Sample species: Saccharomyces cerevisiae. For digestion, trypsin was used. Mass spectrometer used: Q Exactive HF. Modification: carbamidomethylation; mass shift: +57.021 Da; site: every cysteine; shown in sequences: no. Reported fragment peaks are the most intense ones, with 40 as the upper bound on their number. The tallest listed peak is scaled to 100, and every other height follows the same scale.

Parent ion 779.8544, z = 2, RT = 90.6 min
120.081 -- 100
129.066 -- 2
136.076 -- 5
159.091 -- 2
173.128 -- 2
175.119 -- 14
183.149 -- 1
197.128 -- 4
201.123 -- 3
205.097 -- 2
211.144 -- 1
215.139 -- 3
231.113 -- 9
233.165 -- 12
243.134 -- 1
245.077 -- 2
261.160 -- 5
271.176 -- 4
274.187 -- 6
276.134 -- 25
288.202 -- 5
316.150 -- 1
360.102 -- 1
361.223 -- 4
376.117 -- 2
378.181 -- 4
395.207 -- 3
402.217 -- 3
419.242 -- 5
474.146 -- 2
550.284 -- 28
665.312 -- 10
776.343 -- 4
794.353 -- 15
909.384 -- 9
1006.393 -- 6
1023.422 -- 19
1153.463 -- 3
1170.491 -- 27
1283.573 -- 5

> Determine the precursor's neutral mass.
1557.694 Da, found by subtracting 1.00728 from the m/z and multiplying the difference by 2.

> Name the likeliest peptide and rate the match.
AGFLFNDEDMMIR [99%]

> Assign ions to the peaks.
immonium F = 120.081; b(2) = 129.066; y(1) = 175.119; internal GF = 205.097; internal FL-CO = 233.165; internal DE = 245.077; internal FL = 261.160; y(2)-NH3 = 271.176; b(3) = 276.134; y(2) = 288.202; internal DED = 360.102; internal EDM = 376.117; y(3)-NH3 = 402.217; y(3) = 419.242; internal NDED = 474.146; y(4) = 550.284; y(5) = 665.312; y(6)-H2O = 776.343; y(6) = 794.353; y(7) = 909.384; y(8)-NH3 = 1006.393; y(8) = 1023.422; y(9)-NH3 = 1153.463; y(9) = 1170.491; y(10) = 1283.573

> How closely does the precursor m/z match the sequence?
Taking 779.8551 as the calculated m/z, the error equals -0.9 ppm.